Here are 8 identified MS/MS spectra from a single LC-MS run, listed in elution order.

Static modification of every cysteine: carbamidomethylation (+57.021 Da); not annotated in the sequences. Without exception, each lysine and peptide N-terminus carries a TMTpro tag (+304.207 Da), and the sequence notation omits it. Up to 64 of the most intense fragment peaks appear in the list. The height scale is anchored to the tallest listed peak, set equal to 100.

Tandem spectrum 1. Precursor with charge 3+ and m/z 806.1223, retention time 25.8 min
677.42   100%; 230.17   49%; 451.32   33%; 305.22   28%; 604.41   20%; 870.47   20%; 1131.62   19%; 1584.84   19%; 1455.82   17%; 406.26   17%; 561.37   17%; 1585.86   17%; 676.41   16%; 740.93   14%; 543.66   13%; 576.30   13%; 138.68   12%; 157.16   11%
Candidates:
1. TVVGKEEEGSDPEK, very likely, 90%
Mass error: +5.6 ppm
Protein: Phospholipid-transporting ATPase ABCA3 (Abca3, Q8R420)
Protein positions: 499-512
Order taken from the database: G4-E7, G9-D11, P12-E13
Annotated peaks: 677.42 y3, 451.32 y1, 305.22 intact tag, 604.41 b3, 870.47 b11++, 406.26 b1, 676.41 b7++, 740.93 b8++

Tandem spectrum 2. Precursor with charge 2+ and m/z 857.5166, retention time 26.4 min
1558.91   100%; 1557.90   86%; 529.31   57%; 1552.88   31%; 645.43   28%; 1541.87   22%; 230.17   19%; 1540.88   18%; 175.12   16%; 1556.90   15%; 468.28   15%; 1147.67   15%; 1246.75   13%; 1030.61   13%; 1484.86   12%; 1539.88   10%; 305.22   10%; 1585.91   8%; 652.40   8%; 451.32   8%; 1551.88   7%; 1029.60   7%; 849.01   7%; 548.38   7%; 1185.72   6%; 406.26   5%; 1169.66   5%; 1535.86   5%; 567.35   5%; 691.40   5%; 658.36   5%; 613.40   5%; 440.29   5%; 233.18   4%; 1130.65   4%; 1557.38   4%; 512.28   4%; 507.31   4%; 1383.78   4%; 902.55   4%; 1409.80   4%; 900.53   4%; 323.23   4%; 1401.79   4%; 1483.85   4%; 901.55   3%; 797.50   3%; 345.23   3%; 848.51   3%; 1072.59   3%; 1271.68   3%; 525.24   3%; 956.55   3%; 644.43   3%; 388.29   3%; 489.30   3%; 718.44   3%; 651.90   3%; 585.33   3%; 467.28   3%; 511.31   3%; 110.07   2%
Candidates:
1. YVGKEPSGLR, near certain, 99%
Mass error: +6.8 ppm
Protein: Glutaminase kidney isoform, mitochondrial (Gls, D3Z7P3)
Protein positions: 313-322
Order taken from the database: G3-K4, P6-S7, G8-L9
Annotated peaks: 529.31 y5, 175.12 y1, 468.28 b1, 1147.67 y8, 1246.75 y9, 305.22 intact tag, 849.01 parent-NH3++, 1185.72 b5, 567.35 b2, 658.36 y6, 440.29 a1, 1130.65 y8-NH3, 512.28 y5-NH3, 1409.80 b8-NH3, 345.23 y3, 848.51 parent-H2O++, 511.31 y5-H2O

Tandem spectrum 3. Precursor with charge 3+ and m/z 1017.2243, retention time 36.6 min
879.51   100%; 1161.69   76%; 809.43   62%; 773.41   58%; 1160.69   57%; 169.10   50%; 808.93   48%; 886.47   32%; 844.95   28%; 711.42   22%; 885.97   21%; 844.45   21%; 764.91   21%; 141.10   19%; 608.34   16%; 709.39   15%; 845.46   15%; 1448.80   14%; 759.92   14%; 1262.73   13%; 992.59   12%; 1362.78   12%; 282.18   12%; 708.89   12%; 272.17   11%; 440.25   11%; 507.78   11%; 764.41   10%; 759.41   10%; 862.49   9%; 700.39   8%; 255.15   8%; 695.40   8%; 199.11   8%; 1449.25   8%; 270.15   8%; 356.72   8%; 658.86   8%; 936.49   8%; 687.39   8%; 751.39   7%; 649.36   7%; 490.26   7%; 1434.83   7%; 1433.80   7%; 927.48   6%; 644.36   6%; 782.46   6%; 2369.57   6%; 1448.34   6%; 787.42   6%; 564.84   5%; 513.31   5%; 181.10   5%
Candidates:
1. ERPPTELSTTEAATTPALPAPTLQPR, very likely, 90%
Mass error: +3.1 ppm
Protein: Muscarinic acetylcholine receptor M4 (Chrm4, P32211)
Protein positions: 306-331
Order taken from the database: E1-E6, L7-T10, P16-A17, P21-T22, L23-Q24, P25-R26
Annotated peaks: 879.51 y8, 1161.69 y11 M+1, 809.43 b12++ M+1, 773.41 b11++, 1160.69 y11, 169.10 int(PA), 808.93 b12++, 886.47 b14-NH3++, 844.95 b13++ M+1, 711.42 y6, 885.97 b14-H2O++, 844.45 b13++, 141.10 int(PA-CO), 608.34 int(PAPTLQ), 709.39 b10++ M+1, 992.59 y9, 1362.78 y13, 282.18 int(PAL), 708.89 b10++, 272.17 y2, 440.25 y8++, 507.78 b6++, 764.41 b11-H2O++, 862.49 y8-NH3, 700.39 b10-NH3++, 255.15 y2-NH3, 199.11 int(PT), 270.15 int(TPA), 936.49 b15-H2O++, 649.36 b9-H2O++, 1433.80 y14, 782.46 y7, 513.31 y4, 181.10 int(PT-H2O)

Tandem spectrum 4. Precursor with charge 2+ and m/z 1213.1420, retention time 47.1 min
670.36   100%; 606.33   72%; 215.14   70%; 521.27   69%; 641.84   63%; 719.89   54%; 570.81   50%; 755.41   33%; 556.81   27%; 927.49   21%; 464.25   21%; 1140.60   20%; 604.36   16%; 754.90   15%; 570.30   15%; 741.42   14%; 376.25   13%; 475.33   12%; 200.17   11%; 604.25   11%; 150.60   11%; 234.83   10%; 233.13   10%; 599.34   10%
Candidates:
1. AVEHADGGVAAGVAVLDNPYPV, near certain, 99%
Mass error: +3.5 ppm
Order taken from the database: V2-E3, A5-D6, G7-V9, V15-Y20, P21-V22
Annotated peaks: 670.36 b12++, 215.14 y2, 641.84 b11++, 719.89 b13++, 755.41 b14++, 927.49 b6, 1140.60 b9, 604.36 b3, 741.42 b4, 376.25 b1

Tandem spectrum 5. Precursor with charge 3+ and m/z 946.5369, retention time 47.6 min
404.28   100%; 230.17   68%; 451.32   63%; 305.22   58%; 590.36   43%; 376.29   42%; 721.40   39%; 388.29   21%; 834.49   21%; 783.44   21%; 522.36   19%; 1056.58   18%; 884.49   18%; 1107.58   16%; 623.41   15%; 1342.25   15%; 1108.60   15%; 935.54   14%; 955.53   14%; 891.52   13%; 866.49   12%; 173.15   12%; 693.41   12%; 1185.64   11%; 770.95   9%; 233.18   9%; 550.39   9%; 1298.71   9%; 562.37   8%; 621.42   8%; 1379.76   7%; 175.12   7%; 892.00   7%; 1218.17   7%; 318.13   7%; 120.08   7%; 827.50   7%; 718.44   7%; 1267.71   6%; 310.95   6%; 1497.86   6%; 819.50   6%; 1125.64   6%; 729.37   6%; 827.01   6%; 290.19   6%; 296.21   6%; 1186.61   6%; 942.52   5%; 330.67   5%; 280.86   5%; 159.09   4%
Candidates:
1. VWMLTGDKLETATCTAK, near certain, 99%
Mass error: +8.5 ppm
Protein: Probable phospholipid-transporting ATPase IIA (Atp9a, O70228)
Protein positions: 673-689
Order taken from the database: G6-D7
Annotated peaks: 404.28 b1, 451.32 y1, 305.22 intact tag, 590.36 b2, 376.29 a1, 721.40 b3, 834.49 b4, 783.44 y4, 522.36 y2, 1056.58 y7, 884.49 y5, 1107.58 b7, 623.41 y3, 935.54 b5, 955.53 y6, 891.52 b10++, 866.49 y5-H2O, 693.41 a3, 1185.64 b16-NH3++, 1298.71 y9, 562.37 a2, 827.01 b9++, 159.09 imm(W)

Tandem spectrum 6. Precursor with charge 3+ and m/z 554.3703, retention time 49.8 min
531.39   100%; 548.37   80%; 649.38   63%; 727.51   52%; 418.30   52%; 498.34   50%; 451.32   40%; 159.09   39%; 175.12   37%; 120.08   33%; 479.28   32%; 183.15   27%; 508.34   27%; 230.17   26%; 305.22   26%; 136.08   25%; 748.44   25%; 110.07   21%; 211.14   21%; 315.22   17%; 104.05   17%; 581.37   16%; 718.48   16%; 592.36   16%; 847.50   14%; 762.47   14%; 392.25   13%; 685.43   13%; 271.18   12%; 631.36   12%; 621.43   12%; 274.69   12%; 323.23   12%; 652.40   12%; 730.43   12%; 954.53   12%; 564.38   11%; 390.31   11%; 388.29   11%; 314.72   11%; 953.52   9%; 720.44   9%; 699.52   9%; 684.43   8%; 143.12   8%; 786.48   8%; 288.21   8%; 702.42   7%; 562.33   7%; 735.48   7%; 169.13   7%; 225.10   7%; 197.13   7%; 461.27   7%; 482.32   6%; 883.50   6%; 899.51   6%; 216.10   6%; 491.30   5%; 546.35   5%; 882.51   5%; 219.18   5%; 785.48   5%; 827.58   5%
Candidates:
1. LLPVVSSLPK, near certain, 99%
Mass error: +6.4 ppm
Protein: NACHT and WD repeat domain-containing protein 2 (Nwd2, Q6P5U7)
Protein positions: 918-927
Order taken from the database: P3-V4, V5-L8
Annotated peaks: 531.39 b2, 548.37 y2, 727.51 b4, 418.30 b1, 451.32 y1, 305.22 intact tag, 274.69 y2++, 390.31 a1

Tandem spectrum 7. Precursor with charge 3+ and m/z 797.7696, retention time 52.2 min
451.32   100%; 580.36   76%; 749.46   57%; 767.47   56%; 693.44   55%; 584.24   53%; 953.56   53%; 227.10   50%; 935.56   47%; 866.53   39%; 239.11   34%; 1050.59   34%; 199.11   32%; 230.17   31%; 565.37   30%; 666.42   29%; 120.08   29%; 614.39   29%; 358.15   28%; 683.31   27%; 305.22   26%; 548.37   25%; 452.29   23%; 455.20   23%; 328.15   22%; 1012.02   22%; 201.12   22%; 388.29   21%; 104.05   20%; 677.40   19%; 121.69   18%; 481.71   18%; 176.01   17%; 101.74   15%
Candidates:
1. FLTTVSMEQPEMLEK, near certain, 99%
Mass error: +6.2 ppm
Protein: Glutathione S-transferase kappa 1 (Gstk1, Q9DCM2)
Protein positions: 102-116
Order taken from the database: M7-Q9, P10-M12
Annotated peaks: 451.32 y1, 580.36 y2, 749.46 b4-H2O, 767.47 b4, 693.44 y3, 953.56 b6, 227.10 int(PE), 935.56 b6-H2O, 866.53 b5, 1050.59 y6, 199.11 int(PE-CO), 565.37 b2, 666.42 b3, 120.08 imm(F), 358.15 int(PEM), 305.22 intact tag, 452.29 b1, 201.12 int(TV), 104.05 imm(M)

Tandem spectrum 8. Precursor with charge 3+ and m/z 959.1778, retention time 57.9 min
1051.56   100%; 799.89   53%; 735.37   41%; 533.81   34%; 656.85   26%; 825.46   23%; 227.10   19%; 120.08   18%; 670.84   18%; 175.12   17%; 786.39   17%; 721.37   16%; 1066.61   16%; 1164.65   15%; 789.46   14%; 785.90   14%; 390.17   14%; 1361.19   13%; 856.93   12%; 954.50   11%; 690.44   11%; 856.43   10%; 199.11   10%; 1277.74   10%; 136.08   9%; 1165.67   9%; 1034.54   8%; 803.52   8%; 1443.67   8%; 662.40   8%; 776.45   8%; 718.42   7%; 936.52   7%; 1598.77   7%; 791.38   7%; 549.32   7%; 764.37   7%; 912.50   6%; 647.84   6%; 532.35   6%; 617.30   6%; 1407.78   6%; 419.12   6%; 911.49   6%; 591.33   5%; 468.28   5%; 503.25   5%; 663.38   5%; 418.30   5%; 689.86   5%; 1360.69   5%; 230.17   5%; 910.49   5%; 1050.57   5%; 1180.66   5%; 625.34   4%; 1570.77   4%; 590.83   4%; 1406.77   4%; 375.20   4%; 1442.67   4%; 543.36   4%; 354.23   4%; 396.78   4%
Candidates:
1. RVFIMDNCEELIPEYLNFIR, very likely, 90%
Mass error: +13.3 ppm
Protein: Heat shock protein HSP 90-alpha (Hsp90aa1, P07901)
Protein positions: 368-387
Order taken from the database: R1-F3, I4-D6, N17-I19
Annotated peaks: 1051.56 y8, 799.89 b10++, 735.37 b9++, 533.81 b6++, 825.46 y6, 227.10 int(PE), 120.08 imm(F), 670.84 b8++, 175.12 y1, 1066.61 b6, 1164.65 y9, 390.17 int(PEY), 856.93 b11++ M+1, 954.50 y7, 690.44 b3-NH3, 856.43 b11++, 199.11 int(PE-CO), 1277.74 y10, 136.08 imm(Y), 1034.54 y8-NH3, 803.52 b4-NH3, 662.40 y5, 1598.77 b10, 791.38 b10-NH3++, 549.32 y4, 1407.78 y11 M+1, 419.12 int(CEE), 503.25 int(IPEY), 1180.66 b7, 1570.77 a10, 590.83 b7++, 1406.77 y11, 375.20 int(LNF), 543.36 b2-NH3, 354.23 b3++

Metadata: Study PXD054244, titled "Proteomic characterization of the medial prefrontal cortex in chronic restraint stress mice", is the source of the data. Sample from Mus musculus. Sample details: material: medial prefrontal cortex. The peptides come from proteins digested with trypsin. Instrument: Orbitrap Fusion Lumos.